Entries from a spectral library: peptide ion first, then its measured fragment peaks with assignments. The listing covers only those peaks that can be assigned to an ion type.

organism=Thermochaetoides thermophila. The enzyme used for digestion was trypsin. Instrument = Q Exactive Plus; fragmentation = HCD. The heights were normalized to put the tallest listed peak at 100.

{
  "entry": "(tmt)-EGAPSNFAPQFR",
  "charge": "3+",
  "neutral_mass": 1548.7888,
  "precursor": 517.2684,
  "peaks": [[102.055, 2, "immonium E"], [120.081, 49, "immonium F"], [175.119, 6, "y1"], [226.118, 8, "int(PQ)"], [230.170, 6, "cleaved tag"], [274.152, 16, "y4++"], [281.124, 5, "int(PSN-H2O)"], [299.134, 4, "int(PSN)"], [305.160, 2, "y2-NH3"], [322.186, 5, "y2"], [359.212, 3, "b1"], [373.186, 2, "int(PQF)"], [416.233, 8, "b2"], [433.218, 2, "y3-NH3"], [450.245, 8, "y3"], [459.276, 12, "a3"], [487.271, 82, "b3"], [530.272, 10, "y4-NH3"], [547.298, 100, "y4"], [618.335, 29, "y5"], [643.359, 3, "a5"], [653.345, 13, "b5-H2O"], [671.356, 14, "b5"], [757.404, 7, "a6"], [765.406, 12, "y6"], [767.388, 5, "b6-H2O"], [785.398, 57, "b6"], [879.447, 4, "y7"], [904.474, 2, "a7"], [932.467, 3, "b7"], [966.479, 2, "y8"]]
}
ID confidence: 0.99

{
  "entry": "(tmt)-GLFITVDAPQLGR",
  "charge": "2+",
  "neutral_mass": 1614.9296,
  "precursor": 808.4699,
  "peaks": [[120.081, 3, "immonium F"], [175.119, 9, "y1"], [226.118, 7, "int(PQ)"], [230.170, 20, "cleaved tag"], [287.191, 11, "b1"], [328.197, 3, "y3-NH3"], [339.202, 4, "int(PQL)"], [372.279, 12, "a2"], [400.275, 18, "b2"], [519.348, 6, "a3"], [547.343, 27, "b3"], [553.309, 5, "y5-NH3"], [570.335, 10, "y5"], [624.343, 3, "y6-NH3"], [632.434, 5, "a4"], [641.372, 100, "y6"], [660.427, 23, "b4"], [743.459, 3, "b5-H2O"], [756.399, 8, "y7"], [761.474, 16, "b5"], [799.468, 4, "precursor-H2O++"], [799.965, 5, "precursor-NH3++"], [842.536, 3, "b6-H2O"], [855.469, 6, "y8"], [860.543, 6, "b6"], [956.515, 24, "y9"], [975.569, 71, "b7"], [1046.607, 21, "b8"], [1069.599, 14, "y10"], [1216.665, 17, "y11"], [1271.720, 4, "b10"], [1329.745, 5, "y12"]]
}
ID confidence: 0.99